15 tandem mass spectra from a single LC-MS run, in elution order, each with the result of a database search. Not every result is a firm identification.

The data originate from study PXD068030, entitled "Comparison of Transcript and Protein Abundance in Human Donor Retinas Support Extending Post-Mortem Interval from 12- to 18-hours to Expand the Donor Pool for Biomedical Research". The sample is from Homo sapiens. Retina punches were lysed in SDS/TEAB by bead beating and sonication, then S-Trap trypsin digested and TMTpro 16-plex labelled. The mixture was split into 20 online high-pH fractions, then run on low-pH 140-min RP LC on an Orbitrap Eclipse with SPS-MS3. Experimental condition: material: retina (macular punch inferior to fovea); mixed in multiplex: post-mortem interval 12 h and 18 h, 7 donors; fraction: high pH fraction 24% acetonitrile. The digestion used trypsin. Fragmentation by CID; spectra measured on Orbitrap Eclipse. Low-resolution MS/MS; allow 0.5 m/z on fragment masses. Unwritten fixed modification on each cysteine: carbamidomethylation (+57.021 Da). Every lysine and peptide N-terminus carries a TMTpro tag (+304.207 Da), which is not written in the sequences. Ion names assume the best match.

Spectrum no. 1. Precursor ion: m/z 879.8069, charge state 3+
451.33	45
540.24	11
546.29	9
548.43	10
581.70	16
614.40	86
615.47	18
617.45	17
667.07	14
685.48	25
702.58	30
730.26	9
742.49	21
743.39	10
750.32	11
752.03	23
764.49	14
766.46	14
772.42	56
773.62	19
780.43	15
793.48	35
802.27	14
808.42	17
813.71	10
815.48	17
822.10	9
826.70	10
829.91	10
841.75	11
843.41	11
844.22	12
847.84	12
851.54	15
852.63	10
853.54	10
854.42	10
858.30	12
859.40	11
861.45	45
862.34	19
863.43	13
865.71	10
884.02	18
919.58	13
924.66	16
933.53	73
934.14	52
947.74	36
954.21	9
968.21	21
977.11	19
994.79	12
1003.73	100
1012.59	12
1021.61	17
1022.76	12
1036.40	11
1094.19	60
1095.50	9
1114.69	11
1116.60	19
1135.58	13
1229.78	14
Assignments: y(1) 451.33, b(3) or y(7)^2+ 546.29, y(2) 614.40, y(3) 685.48, b(5)-H2O 742.49, b(5)-H2O isotope 743.39, y(4) 772.42, b(13)-H2O^2+ 793.48, b(14)^2+ 884.02, b(15)-H2O^2+ 924.66, b(15)^2+ 933.53, b(16)^2+ 977.11, b(17)-H2O^2+ or b(7) 1003.73, b(17)^2+ 1012.59, b(18)^2+ 1094.19, b(8) 1116.60, b(9) 1229.78
Plausible peptides:
#1 GIAGR(cit)QDILDDSGYVSAYK (near certain, 98%)

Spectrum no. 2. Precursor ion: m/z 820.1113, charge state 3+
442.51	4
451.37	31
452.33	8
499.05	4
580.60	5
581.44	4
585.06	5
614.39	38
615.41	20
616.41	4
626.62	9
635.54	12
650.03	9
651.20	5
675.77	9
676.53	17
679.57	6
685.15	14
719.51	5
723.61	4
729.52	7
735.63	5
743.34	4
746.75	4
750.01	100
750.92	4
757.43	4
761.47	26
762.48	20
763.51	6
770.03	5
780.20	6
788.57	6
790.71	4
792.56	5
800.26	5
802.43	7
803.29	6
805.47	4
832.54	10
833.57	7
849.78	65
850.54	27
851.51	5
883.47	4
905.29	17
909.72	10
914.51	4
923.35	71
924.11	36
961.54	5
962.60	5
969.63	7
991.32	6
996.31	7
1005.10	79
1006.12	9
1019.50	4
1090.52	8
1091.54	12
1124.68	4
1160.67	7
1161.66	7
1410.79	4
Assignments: y(1) 451.37, y(1) isotope 452.33, b(9)^2+ 585.06, y(2) 614.39, y(2) isotope 615.41, b(10)-H2O^2+ 626.62, b(10)^2+ 635.54, b(11)^2+ 685.15, y(3) 761.47, y(11)^2+ 788.57, y(4) 832.54, b(14)^2+ 849.78, b(6) 883.47, y(14)^2+ or b(15)^2+ 923.35, y(5) 961.54, y(6) 1090.52
Plausible peptides:
#1 N(deam)HGVVALGDTVEEAFYK (very likely, 95%)

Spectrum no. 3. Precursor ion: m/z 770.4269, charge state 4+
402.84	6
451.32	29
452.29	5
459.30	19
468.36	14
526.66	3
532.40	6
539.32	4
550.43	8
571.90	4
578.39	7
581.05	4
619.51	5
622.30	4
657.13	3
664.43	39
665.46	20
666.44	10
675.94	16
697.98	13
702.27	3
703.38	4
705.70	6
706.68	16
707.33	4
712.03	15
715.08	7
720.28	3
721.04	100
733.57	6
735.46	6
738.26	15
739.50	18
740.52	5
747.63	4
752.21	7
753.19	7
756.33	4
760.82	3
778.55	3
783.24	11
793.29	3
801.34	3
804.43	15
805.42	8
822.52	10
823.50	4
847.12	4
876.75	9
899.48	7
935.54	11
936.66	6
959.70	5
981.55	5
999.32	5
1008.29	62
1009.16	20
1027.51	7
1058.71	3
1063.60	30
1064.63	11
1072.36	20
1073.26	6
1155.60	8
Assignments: y(1) 451.32, y(1) isotope 452.29, b(6)^2+ 468.36, y(2) 550.43, b(3) 622.30, y(3) 665.46, y(3) isotope 666.44, b(4) 735.46, y(4) 778.55, b(5)-H2O 804.43, b(5)-H2O isotope 805.42, b(5) 822.52, b(5) isotope 823.50, b(6) 935.54, b(6) isotope 936.66, y(15)^2+ 959.70, y(16)^2+ 1008.29, b(7) 1063.60, b(7) isotope 1064.63, y(17)^2+ 1072.36
Plausible peptides:
#1 TTDLSIQPPSTDLELQAGQLDVK at M+1 (very likely, 95%)

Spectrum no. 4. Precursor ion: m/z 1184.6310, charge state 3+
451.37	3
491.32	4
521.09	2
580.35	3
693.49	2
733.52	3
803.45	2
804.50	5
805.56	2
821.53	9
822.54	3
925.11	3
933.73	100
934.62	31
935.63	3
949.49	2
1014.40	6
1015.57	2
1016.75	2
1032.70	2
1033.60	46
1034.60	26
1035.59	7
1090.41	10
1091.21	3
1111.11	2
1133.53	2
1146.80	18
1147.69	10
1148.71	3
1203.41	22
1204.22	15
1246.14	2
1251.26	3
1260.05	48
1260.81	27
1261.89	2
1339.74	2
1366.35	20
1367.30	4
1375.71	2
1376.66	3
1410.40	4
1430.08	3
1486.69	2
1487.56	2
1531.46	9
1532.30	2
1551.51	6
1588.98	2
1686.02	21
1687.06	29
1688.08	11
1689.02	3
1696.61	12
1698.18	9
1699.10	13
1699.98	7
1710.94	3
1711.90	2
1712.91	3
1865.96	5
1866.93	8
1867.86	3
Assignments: y(1) 451.37, b(2) 491.32, y(2) 580.35, y(3) 693.49, b(4) 733.52, y(4)-NH3 804.50, y(4)-NH3 isotope 805.56, y(4) 821.53, y(4) isotope 822.54, b(14)-H2O^2+ 925.11, b(14)^2+ 933.73, b(6) 949.49, y(6) 1033.60, y(6) isotope 1034.60, b(17)^2+ 1090.41, y(7) 1146.80, y(7) isotope 1147.69, b(19)^2+ 1203.41, b(20)-H2O^2+ 1251.26, b(20)^2+ 1260.05, b(9) 1339.74, b(22)^2+ 1366.35, y(22)^2+ 1410.40, b(24)^2+ 1486.69, y(24)^2+ 1531.46, b(25)^2+ 1551.51, y(12) 1686.02, b(14) 1866.93, b(14) isotope 1867.86
Plausible peptides:
#1 ADLESESFRPN(deam)LSDPSELLLPDQIEK (long shot, 20%)
#2 ADLESESFRPNLSDPSELLLPDQ(deam)IEK (long shot, 10%)
#3 ADLESESFRPNLSDPSELLLPDQIEK at M+1 (long shot, 5%)

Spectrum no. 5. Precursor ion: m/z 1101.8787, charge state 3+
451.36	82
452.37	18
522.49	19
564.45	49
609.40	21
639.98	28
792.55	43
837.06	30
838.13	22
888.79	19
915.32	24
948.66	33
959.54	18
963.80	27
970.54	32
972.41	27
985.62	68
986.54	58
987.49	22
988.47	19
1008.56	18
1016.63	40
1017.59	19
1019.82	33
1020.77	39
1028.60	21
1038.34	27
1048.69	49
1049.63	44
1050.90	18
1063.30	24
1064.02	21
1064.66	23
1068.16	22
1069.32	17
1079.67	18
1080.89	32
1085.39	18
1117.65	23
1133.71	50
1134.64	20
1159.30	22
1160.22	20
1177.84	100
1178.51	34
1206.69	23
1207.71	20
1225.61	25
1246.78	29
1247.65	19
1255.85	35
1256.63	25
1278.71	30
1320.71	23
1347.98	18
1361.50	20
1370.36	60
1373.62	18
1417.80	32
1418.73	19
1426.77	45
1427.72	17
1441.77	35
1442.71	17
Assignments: y(1) 451.36, y(1) isotope 452.37, y(2) 522.49, y(3) 609.40, y(6) 986.54, y(6) isotope 987.49, b(6) 1008.56, b(16)-H2O^2+ 1020.77, b(7) 1079.67, y(7) 1133.71, y(7) isotope 1134.64, y(8) 1246.78, y(8) isotope 1247.65, b(9) 1278.71, b(10) 1441.77, b(10) isotope 1442.71
Plausible peptides:
#1 AVEFQEAQAYADDN(deam)SLLFM(ox)ETSAK (toss-up, 45%)
#2 AVEFQEAQAYADDNSLLFM(ox)ETSAK at M+1 (long shot, 30%)

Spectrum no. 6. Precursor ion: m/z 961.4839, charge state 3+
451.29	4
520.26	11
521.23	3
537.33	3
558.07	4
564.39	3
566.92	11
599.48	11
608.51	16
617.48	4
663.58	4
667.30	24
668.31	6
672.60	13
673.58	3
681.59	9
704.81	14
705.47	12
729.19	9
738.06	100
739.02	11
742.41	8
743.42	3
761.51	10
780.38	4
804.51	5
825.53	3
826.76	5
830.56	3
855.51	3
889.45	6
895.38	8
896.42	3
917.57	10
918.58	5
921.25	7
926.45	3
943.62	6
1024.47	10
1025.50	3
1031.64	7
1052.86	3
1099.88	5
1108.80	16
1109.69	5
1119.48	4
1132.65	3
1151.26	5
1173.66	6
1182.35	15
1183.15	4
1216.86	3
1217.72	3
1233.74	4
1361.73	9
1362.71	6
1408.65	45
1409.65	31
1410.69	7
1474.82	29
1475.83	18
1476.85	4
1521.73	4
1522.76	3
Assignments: y(4) 520.26, y(4) isotope 521.23, b(8)^2+ 566.92, y(5) 667.30, y(5) isotope 668.31, b(10)^2+ 681.59, y(12)^2+ 704.81, b(11)-H2O^2+ 729.19, b(11)^2+ 738.06, y(13)^2+ 761.51, y(6) 780.38, b(5) 804.51, y(14)^2+ 825.53, y(7) 895.38, y(7) isotope 896.42, b(6) 917.57, b(6) isotope 918.58, y(16)^2+ 926.45, y(8) 1024.47, y(8) isotope 1025.50, b(7) 1031.64, b(18)^2+ 1108.80, y(9)-H2O 1119.48, b(8) 1132.65, b(19)^2+ 1182.35, b(9) 1233.74, b(10) 1361.73, b(10) isotope 1362.71, y(12) 1408.65, y(12) isotope 1409.65, b(11) 1474.82, b(11) isotope 1475.83, y(13) 1521.73, y(13) isotope 1522.76
Plausible peptides:
#1 NVNTALNTTQIPSSIEDIFN(deam)DDR (very likely, 90%)

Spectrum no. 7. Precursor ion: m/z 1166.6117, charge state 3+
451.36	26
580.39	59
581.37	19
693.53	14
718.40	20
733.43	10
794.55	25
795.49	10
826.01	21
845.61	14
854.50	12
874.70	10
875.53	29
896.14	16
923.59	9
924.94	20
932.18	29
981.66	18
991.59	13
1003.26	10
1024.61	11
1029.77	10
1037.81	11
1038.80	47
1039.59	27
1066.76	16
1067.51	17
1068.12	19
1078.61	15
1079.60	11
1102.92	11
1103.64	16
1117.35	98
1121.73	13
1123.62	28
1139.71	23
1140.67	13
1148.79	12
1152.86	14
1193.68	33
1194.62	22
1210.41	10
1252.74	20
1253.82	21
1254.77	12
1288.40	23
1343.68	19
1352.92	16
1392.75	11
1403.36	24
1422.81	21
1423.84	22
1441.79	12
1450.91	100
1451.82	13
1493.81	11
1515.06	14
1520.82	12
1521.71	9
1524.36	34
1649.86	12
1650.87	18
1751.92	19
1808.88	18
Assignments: y(1) 451.36, y(2) 580.39, y(2) isotope 581.37, y(3) 693.53, y(4) 794.55, y(4) isotope 795.49, y(13)^2+ 845.61, b(14)-H2O^2+ 896.14, y(5) 923.59, y(15)^2+ 924.94, b(16)^2+ 1003.26, y(6) 1024.61, b(17)-H2O^2+ 1029.77, b(17)^2+ 1038.80, b(18)^2+ 1067.51, b(19)^2+ 1123.62, y(7) 1139.71, y(7) isotope 1140.67, y(19)^2+ 1152.86, y(20)^2+ 1210.41, y(8) 1252.74, y(21)^2+ 1253.82, b(22)^2+ 1288.40, b(23)-H2O^2+ 1343.68, b(23)^2+ 1352.92, b(10) 1392.75, b(24)^2+ 1403.36, y(10) 1422.81, y(10) isotope 1423.84, b(25)-H2O^2+ 1450.91, y(11) or a(11) 1493.81, b(26)^2+ 1524.36, b(12) 1650.87, b(13) 1751.92, b(14) 1808.88
Plausible peptides:
#1 TQ(deam)LASWSDPTEETGPVAGILDTETLEK (toss-up, 40%)
#2 TQLASWSDPTEETGPVAGILDTETLEK at M+1 (long shot, 10%)
The extra dalton could be deamidation or an isotope peak.

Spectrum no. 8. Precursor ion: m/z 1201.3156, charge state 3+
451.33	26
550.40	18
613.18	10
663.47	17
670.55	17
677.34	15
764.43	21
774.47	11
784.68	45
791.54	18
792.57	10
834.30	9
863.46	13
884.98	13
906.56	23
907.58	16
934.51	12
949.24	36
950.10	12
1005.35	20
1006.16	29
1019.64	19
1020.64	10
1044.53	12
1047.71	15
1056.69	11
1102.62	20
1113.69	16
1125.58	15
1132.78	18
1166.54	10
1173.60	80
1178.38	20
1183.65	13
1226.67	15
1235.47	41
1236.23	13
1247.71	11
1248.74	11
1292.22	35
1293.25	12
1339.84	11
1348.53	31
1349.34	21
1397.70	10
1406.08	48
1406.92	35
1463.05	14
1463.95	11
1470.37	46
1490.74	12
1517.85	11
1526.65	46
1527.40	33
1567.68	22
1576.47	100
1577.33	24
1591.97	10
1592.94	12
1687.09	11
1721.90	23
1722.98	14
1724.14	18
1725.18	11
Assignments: y(1) 451.33, y(2) 550.40, y(3) 663.47, y(4)-NH3 774.47, b(8)^2+ 784.68, y(4) 791.54, y(4) isotope 792.57, b(10)^2+ 884.98, y(5) 906.56, y(5) isotope 907.58, b(11)^2+ 949.24, b(12)^2+ 1006.16, y(6) 1019.64, y(6) isotope 1020.64, b(13)-H2O^2+ 1047.71, b(13)^2+ 1056.69, b(14)^2+ 1113.69, y(7) 1132.78, b(15)^2+ 1178.38, b(16)-H2O^2+ 1226.67, b(16)^2+ 1235.47, y(8) 1247.71, b(17)^2+ 1292.22, b(18)-H2O^2+ 1339.84, b(18)^2+ 1348.53, b(19)^2+ 1406.08, y(20)^2+ 1463.05, b(20)^2+ 1470.37, y(10) 1490.74, b(21)-H2O^2+ 1517.85, b(21)^2+ 1526.65, b(22)^2+ 1576.47, y(11) 1591.97, y(11) isotope 1592.94
Plausible peptides:
#1 Q(deam)EDKDDLDVTELTNEDLLDQLVK (toss-up, 45%)
#2 QEDKDDLDVTELTN(deam)EDLLDQLVK (long shot, 15%)
The peaks do not settle the modification site.

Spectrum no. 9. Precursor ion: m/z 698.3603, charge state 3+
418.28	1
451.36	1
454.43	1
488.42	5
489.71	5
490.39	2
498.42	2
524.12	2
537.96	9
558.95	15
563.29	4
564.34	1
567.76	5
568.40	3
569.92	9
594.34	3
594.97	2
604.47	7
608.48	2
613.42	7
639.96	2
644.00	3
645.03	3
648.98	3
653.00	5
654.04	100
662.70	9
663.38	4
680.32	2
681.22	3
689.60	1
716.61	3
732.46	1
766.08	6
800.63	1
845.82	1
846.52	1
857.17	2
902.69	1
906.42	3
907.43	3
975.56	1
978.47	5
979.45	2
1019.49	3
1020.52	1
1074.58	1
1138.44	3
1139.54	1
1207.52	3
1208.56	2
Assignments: b(7)^2+ 537.96, y(4) 563.29, y(4) isotope 564.34, b(8)^2+ 594.34, y(5) 662.70, b(10)^2+ 716.61, b(11)^2+ 766.08, y(7) 906.42, y(8) 1019.49, y(8) isotope 1020.52
Plausible peptides:
#1 AWGLNEVLDEVCLDR (very likely, 90%)

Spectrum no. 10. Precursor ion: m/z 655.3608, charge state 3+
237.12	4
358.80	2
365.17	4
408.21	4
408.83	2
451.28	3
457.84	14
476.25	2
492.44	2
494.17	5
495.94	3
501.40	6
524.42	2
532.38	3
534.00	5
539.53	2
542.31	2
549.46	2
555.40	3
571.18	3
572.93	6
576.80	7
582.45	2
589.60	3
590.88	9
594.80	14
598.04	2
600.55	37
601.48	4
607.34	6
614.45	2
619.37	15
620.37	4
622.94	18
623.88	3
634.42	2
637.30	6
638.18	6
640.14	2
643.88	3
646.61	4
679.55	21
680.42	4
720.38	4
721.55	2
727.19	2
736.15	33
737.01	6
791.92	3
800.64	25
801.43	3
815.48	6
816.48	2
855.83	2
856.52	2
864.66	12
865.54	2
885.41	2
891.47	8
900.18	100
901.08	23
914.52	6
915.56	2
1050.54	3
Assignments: y(2) 237.12, y(3) 365.17, b(6)^2+ 457.84, y(4)-H2O 476.25, y(4) 494.17, b(7)^2+ 501.40, b(2) 532.38, y(5) 607.34, b(3) 619.37, b(3) isotope 620.37, b(9)^2+ 622.94, b(10)^2+ 679.55, y(6) 720.38, y(6) isotope 721.55, b(11)^2+ 736.15, b(12)^2+ 800.64, b(5) 815.48, b(5) isotope 816.48, b(13)^2+ 864.66, b(14)-H2O^2+ or b(14)-NH3^2+ 891.47, b(14)^2+ 900.18, b(6) 914.52, b(6) isotope 915.56, y(9) 1050.54
Plausible peptides:
#1 NLSPVVSNELLEQAF (very likely, 90%)

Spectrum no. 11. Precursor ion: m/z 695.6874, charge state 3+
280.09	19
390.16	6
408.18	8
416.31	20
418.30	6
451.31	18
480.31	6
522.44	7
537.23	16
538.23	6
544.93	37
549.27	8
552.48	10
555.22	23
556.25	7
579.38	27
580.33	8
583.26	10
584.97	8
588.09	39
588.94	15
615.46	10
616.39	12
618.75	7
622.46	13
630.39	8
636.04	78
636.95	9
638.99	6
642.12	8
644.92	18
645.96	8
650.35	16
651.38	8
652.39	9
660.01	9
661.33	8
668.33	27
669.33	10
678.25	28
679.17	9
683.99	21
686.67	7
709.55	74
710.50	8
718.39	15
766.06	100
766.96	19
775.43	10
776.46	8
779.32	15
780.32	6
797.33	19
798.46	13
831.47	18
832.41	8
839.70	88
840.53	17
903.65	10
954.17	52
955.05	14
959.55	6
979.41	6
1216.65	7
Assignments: y(2) 280.09, y(3) 408.18, b(1) 418.30, b(6)^2+ 480.31, y(4)-H2O 537.23, b(7)^2+ 544.93, y(4) 555.22, y(4) isotope 556.25, b(8)-H2O^2+ 579.38, b(8)^2+ 588.09, y(10)-H2O^2+ 618.75, b(9)-H2O^2+ 636.04, b(9)^2+ 644.92, y(5)-H2O 650.35, y(5)-H2O isotope 651.38, y(5) 668.33, y(5) isotope 669.33, b(10)^2+ 709.55, b(4) 718.39, b(11)^2+ 766.06, y(6)-H2O 779.32, y(6) 797.33, b(5) 831.47, b(5) isotope 832.41, b(12)^2+ 839.70, b(13)^2+ 903.65, b(14)^2+ 954.17, b(6) 959.55, y(8)-H2O 979.41
Plausible peptides:
#1 LEGNIQESLELFQTC (very likely, 90%)

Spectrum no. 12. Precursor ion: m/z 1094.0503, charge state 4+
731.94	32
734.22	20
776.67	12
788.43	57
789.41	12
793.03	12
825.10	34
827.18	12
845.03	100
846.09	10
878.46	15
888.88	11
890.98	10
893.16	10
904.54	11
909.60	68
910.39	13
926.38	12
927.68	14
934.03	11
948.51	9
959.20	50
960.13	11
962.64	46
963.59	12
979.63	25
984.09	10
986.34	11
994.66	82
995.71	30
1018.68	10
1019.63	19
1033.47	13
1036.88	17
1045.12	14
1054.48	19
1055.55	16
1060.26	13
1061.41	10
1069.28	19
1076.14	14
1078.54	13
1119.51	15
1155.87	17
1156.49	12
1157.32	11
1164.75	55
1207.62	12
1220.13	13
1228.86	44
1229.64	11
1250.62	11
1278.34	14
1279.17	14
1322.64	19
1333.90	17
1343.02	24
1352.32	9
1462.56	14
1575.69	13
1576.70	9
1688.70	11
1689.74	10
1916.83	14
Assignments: b(9)^2+ 731.94, y(17)^3+ 734.22, b(10)^2+ 788.43, y(12)^2+ 825.10, b(11)^2+ 845.03, b(12)^2+ 909.60, b(13)^2+ 959.20, y(15)^2+ 994.66, y(10) 1119.51, y(18)^2+ 1164.75, y(19)^2+ 1228.86, y(20)^2+ 1278.34, y(21)^2+ 1343.02, b(9) 1462.56, b(10) 1575.69, b(10) isotope 1576.70, b(11) 1688.70, b(11) isotope 1689.74, b(13) 1916.83
Plausible peptides:
#1 EFFVDDFEELLEVQQPDPNQPKPEGAQM(ox)LAMR at M+1 (toss-up, 60%)
#2 EFFVDDFEELLEVQQPDPNQPKPEGAQMLAM(ox)R at M+1 (long shot, 25%)
The peaks do not settle the modification site.

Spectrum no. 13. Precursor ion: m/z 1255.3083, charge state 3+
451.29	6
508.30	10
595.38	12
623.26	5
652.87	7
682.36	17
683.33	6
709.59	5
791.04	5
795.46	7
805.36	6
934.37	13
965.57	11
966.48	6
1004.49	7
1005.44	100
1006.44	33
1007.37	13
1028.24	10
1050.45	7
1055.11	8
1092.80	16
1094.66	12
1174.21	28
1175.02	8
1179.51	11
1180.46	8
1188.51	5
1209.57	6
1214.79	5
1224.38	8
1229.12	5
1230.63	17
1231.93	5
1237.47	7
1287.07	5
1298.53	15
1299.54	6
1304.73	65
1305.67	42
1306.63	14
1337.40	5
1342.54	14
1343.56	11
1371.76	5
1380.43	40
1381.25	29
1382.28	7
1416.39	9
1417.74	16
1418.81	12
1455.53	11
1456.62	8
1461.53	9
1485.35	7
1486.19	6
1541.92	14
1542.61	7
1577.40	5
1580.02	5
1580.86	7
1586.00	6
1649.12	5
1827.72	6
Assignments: y(1) 451.29, y(2) 508.30, y(3) 595.38, y(10)^2+ 652.87, y(4) 682.36, y(4) isotope 683.33, y(11)^2+ 709.59, y(12)^2+ 791.04, y(5) 795.46, b(5) 805.36, b(6) 934.37, y(7) 965.57, y(7) isotope 966.48, b(7) 1005.44, b(7) isotope 1006.44, b(16)^2+ 1028.24, b(17)^2+ 1092.80, y(8) or y(17)^2+ 1094.66, b(18)^2+ 1174.21, b(19)^2+ 1230.63, b(10) 1298.53, b(10) isotope 1299.54, y(10) 1304.73, y(10) isotope 1305.67, y(22)^2+ 1380.43, y(11) 1417.74, y(11) isotope 1418.81, b(24)^2+ 1485.35, b(25)^2+ 1541.92, y(12) 1580.86
Plausible peptides:
#1 N(deam)GDNVEAPPVYDSYEVEYLPIEGLLSSGK (likely, 75%)
#2 NGDN(deam)VEAPPVYDSYEVEYLPIEGLLSSGK (long shot, 20%)
The peaks do not settle the modification site.

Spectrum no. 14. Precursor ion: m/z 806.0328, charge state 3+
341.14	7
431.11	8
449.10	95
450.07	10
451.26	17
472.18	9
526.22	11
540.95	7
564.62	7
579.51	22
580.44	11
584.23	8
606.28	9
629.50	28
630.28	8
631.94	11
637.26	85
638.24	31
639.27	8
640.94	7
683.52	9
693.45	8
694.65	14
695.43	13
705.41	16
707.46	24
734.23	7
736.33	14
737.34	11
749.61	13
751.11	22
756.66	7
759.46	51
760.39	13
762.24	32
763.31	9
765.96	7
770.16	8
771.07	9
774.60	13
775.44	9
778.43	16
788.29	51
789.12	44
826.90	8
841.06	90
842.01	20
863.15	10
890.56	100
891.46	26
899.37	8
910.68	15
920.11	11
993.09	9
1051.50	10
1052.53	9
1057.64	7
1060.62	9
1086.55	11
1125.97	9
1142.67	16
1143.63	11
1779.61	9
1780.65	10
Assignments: b(8)^2+ 629.50, y(6) 637.26, y(6) isotope 638.24, y(7) 736.33, b(10)^2+ 759.46, b(11)^2+ 841.06, b(12)^2+ 890.56, y(8) 899.37, b(16)-H2O^2+ 1051.50, b(16)^2+ 1060.62, b(17)^2+ 1125.97
Plausible peptides:
#1 DNSNLYM(ox)VMEYVPGGEMF (long shot, 30%)
#2 DNSNLYMVM(ox)EYVPGGEMF (long shot, 30%)
The peaks do not settle the modification site.

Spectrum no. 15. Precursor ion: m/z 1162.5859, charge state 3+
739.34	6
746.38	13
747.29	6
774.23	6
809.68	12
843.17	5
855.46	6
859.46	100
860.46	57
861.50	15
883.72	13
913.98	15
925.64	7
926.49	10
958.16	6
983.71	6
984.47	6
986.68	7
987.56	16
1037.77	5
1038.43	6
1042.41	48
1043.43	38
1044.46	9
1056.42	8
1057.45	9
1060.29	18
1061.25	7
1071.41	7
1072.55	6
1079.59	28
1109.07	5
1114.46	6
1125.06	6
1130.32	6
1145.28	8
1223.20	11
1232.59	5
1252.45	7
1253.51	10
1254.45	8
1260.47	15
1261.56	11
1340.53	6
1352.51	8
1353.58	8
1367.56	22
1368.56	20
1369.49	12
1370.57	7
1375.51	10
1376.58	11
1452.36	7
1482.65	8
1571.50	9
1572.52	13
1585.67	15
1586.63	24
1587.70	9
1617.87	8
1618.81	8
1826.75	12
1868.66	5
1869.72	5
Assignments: b(5) 746.38, b(5) isotope 747.29, b(6) 859.46, b(6) isotope 860.46, b(15)-H2O^2+ 883.72, b(16)^2+ 958.16, b(17)^2+ 986.68, y(9) 1042.41, y(9) isotope 1043.43, b(18)^2+ 1060.29, y(11) 1252.45, y(12) 1367.56, y(12) isotope 1368.56
Plausible peptides:
#1 EAVAALPPDVTTQSVMGFDPLPPSDTIYSY (toss-up, 60%)